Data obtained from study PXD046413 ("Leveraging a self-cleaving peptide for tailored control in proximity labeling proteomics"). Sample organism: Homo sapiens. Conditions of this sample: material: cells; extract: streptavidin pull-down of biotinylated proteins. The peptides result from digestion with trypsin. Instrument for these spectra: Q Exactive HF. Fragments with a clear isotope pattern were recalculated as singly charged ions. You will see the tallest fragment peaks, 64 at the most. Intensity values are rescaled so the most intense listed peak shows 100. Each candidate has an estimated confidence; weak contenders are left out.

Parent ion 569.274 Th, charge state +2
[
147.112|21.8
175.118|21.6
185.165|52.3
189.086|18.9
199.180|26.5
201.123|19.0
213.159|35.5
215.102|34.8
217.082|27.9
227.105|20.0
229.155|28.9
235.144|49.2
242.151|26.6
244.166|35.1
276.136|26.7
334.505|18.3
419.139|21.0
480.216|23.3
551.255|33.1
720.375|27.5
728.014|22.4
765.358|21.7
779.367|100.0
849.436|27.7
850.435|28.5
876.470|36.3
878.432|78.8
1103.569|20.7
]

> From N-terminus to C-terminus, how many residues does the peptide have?
It has 9 residues.

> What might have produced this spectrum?
QMIGWYDPK - 99%

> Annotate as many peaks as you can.
y1 (147.112), y2 (244.166), y6 (765.358), y7 (878.432), b6 (779.367)

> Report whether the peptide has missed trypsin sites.
No site was missed.